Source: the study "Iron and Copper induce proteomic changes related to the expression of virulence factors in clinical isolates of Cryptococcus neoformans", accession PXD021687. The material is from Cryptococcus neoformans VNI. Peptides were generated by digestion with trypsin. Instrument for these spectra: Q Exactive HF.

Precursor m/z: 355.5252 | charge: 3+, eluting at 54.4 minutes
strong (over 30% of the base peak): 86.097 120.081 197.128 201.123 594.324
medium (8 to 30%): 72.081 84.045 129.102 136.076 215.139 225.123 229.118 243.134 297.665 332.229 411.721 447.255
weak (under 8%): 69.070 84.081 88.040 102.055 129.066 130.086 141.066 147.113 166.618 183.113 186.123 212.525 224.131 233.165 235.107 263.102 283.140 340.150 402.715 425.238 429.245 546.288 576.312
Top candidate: ELDIFDGKK
Probability: 99%
Modifications: none | Formula: C48H77N11O16 | Bonds covered: 5 of 8 | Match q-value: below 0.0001 | Neutral mass: 1063.554 Da | Order not fixed by the main ion series: E1-L2, D3-I4, G7-K8
Peaks accounted for:
imm. L/I: 86.097
internal-LD-CO: 201.123
imm. F: 120.081
y5: 594.324
y4: 447.255
b2: 243.134
imm. E-H2O: 84.045
y3: 332.229
internal-LD: 229.118
y5^2: 297.665
a2: 215.139
b2-H2O: 225.123
y7^2: 411.721
y1-H2O: 129.102
imm. D: 88.040
internal-GK: 186.123
y3^2: 166.618
y1: 147.113
imm. K-NH3: 84.081
b3-H2O: 340.150
a1: 102.055
y1-NH3: 130.086
y4^2: 224.131
y5-H2O: 576.312
y7-H2O^2: 402.715
internal-FD: 263.102
internal-FD-CO: 235.107
y4-H2O: 429.245